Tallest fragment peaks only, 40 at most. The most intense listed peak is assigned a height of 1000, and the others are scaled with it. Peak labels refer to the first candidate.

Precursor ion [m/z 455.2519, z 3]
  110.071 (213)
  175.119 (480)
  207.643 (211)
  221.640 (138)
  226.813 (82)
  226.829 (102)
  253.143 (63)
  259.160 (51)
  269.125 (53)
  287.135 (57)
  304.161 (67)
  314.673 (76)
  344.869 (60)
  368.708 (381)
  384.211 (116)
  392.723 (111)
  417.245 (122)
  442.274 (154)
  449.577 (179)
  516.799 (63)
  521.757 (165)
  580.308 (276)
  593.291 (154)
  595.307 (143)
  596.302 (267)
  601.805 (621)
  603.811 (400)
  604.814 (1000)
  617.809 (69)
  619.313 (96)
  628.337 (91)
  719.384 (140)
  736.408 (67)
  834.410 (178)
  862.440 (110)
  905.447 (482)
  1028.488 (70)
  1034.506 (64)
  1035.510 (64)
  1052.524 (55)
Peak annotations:
175.119  y1 +R
304.161  y2 +E
417.245  y3 +I
580.308  y4 +Y
736.408  y5 +R
368.708  y5 2+
442.274  b1 +[+304.2071]-H
221.640  b1 2+
628.337  b3 +AD
314.673  b3 2+
392.723  b4 2+ +R
287.135  y2-NH3
719.384  y5-NH3
834.410  y6-NH3
905.447  y7-NH3
384.211  b4-NH3 2+
449.577  parent-NH3 3+
110.071  imm. H
Possible peptides:
1. [+304.2071]-HADRYIER (firm, 99%)
Chemical formula: C53[13C]7H95N17[15N]2O17
Calculated monoisotopic mass: 1362.7329 Da
Precursor mass error: +0.7 ppm
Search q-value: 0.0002

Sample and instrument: The digest was prepared with trypsin. Instrument for these spectra: Orbitrap Fusion Lumos.